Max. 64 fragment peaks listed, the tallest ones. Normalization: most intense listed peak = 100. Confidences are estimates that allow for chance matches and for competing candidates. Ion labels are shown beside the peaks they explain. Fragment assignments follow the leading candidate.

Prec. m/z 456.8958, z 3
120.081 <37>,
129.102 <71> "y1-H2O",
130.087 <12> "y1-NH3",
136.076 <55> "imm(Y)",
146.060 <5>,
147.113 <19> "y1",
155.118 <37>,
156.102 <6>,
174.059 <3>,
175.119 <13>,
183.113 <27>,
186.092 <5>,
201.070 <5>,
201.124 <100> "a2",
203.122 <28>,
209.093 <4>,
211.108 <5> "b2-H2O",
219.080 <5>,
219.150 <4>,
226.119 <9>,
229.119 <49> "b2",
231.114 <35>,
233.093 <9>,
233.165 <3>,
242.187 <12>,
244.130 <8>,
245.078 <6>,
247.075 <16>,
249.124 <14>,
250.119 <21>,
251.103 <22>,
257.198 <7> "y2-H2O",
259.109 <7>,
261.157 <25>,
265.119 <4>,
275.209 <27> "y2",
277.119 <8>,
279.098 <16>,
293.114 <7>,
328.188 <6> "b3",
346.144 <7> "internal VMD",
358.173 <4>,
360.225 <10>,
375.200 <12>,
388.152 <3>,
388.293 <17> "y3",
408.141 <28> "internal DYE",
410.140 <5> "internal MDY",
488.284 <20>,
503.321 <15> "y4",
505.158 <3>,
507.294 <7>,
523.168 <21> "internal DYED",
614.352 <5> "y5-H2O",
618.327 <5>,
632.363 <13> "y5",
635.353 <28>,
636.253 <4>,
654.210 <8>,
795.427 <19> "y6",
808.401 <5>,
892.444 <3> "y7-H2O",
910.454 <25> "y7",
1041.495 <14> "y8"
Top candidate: VEVMDYEDLKK 0.99
Formula: C60H97N13O21S
Calculated monoisotopic mass: 1367.6643 Da
Matched intensity: 51%
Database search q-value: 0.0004
Measured neutral mass: 1367.666 Da

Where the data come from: The biological material was derived from Fusobacterium nucleatum subsp. nucleatum ATCC 23726. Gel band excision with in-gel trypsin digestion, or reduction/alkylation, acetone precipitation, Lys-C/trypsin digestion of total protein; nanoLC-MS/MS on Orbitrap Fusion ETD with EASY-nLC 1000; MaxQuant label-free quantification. Conditions of this sample: strain: ATCC 23726; material: cells; genome: NZ_CP028109.1. enzyme=trypsin. Which instrument and fragmentation? Orbitrap Fusion and HCD.